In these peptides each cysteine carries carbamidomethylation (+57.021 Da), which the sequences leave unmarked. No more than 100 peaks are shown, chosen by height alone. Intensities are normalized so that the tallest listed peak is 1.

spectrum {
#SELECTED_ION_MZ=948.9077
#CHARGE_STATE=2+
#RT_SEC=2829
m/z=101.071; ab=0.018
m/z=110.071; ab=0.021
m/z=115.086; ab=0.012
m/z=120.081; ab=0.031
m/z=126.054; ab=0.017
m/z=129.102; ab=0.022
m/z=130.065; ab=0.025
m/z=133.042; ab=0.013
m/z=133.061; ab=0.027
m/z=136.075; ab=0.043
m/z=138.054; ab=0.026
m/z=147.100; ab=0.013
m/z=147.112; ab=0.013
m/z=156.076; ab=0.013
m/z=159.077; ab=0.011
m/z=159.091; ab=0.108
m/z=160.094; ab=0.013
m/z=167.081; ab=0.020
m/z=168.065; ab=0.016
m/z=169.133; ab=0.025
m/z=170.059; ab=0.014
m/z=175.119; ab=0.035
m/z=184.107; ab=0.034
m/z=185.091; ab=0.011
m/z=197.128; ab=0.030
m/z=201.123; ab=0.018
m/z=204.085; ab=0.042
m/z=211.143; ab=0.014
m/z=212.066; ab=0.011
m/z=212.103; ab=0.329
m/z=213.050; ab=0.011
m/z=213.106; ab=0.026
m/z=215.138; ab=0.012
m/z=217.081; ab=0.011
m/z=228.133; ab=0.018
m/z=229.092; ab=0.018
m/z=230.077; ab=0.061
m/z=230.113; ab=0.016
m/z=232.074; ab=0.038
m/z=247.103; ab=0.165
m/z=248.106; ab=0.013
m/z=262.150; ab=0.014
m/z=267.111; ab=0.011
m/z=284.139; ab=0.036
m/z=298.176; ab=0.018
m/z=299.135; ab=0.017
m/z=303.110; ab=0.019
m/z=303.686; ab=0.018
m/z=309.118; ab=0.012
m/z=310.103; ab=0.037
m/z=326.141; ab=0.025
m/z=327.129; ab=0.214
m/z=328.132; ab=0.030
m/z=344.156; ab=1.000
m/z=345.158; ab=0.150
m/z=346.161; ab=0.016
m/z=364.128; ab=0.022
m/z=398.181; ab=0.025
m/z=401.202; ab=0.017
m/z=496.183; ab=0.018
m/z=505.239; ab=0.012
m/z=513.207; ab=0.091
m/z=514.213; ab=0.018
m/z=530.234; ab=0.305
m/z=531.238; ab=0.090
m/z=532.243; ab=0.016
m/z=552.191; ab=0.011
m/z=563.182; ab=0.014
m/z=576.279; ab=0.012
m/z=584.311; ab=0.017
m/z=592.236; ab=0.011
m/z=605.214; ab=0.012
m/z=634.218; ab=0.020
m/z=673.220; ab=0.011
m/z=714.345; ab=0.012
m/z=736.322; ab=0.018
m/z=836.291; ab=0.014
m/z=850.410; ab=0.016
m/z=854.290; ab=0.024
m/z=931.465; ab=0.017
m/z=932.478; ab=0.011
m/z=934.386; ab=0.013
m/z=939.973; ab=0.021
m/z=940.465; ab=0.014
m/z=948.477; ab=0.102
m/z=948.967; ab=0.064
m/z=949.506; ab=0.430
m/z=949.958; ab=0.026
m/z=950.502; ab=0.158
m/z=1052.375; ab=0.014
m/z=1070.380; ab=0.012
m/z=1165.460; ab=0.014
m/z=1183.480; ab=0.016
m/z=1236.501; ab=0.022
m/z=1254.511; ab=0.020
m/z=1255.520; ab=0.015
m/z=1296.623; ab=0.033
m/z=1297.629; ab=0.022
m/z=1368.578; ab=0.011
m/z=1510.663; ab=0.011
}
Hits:
#1 ACASEDGYSEIAIWPNN (99%)
Molecular formula: C81H117N21O30S
Bond coverage: 11 of 16
Peaks accounted for: immonium C(cam) at 133.042, y1 at 133.061, immonium Y at 136.075, internal AS at 159.077, immonium W at 159.091, immonium W M+1 at 160.094, internal PN-CO at 184.107, internal PN at 212.103, internal PN M+1 at 213.106, internal SE at 217.081, y2-H2O at 229.092, y2-NH3 at 230.077, b2 at 232.074, y2 at 247.103, y2 M+1 at 248.106, internal WP at 284.139, b3 at 303.110, y3-NH3 at 327.129, y3-NH3 M+1 at 328.132, y3 at 344.156, y3 M+1 at 345.158, y3 M+2 at 346.161, internal WPN at 398.181, internal SEIA at 401.202, y4-NH3 at 513.207, y4-NH3 M+1 at 514.213, y4 at 530.234, y4 M+1 at 531.238, y4 M+2 at 532.243, b6 at 634.218, b7-H2O at 673.220, y6 at 714.345, b8-H2O at 836.291, b8 at 854.290, b10-H2O at 1052.375, b10 at 1070.380, b11-H2O at 1165.460, b11 at 1183.480, b12-H2O at 1236.501, b12 at 1254.511, b12 M+1 at 1255.520

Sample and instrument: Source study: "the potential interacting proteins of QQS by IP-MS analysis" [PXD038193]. The sample was obtained from Arabidopsis thaliana. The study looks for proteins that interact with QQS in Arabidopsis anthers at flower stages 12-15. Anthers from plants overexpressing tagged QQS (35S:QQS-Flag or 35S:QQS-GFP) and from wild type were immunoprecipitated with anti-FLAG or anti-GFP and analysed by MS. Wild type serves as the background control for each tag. Conditions of this sample: material: anthers; time: flower stage 12-15; genotype: wild type; extract: anti-FLAG immunoprecipitation. Digestion of the proteins employed trypsin. The spectra come from LTQ, and fragmentation was by HCD.